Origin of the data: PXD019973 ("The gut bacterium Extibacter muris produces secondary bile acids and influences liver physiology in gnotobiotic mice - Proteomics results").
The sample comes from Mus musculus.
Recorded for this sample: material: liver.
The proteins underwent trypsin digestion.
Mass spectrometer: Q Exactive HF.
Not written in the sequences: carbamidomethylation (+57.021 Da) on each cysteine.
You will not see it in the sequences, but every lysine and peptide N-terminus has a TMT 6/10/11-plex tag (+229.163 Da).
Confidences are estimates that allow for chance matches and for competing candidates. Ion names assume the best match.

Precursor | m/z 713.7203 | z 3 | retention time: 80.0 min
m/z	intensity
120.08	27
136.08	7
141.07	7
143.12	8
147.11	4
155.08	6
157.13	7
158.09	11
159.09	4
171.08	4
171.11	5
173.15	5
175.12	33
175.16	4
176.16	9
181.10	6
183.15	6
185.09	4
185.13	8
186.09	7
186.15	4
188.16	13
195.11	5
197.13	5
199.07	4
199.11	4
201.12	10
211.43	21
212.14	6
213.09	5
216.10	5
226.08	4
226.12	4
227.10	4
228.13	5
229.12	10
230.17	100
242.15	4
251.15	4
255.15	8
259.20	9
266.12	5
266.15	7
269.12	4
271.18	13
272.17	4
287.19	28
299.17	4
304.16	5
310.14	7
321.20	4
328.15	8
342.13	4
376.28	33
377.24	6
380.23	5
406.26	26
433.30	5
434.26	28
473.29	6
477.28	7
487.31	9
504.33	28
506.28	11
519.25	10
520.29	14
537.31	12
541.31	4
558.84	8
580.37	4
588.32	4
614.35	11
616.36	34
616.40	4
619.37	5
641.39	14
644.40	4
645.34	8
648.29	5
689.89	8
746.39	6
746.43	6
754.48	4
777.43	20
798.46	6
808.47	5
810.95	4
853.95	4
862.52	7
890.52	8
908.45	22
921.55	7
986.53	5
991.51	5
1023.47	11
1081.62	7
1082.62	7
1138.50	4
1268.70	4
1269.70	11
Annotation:
175.12  y1
304.16  y2
519.25  y4
648.29  y5
908.45  y7
1023.47  y8
1138.50  y9
287.19  b1
434.26  b2
644.40  b4
558.84  b6^2
616.36  b7^2
689.89  b8^2
746.43  b9^2
810.95  b10^2
158.09  y1-NH3
259.20  a1
406.26  a2
616.40  a4
588.32  internal-KDD
798.46  internal-PIKDD
120.08  imm(F)
230.17  tag ion
Assignment: GFPIKDDFLEQSER (99%)
PTMs: only the fixed ones | Molecular formula: C91[13C]8H153N21[15N]2O29 | Monoisotopic mass: 2138.1414 Da | Intensity explained: 41% | Backbone bonds with an ion: 11 of 13 | Protein: Alpha-2-antiplasmin (Serpinf2, Q61247) | Protein's organism: Mus musculus | Residues whose order the peaks leave open: P3-I4, Q11-S12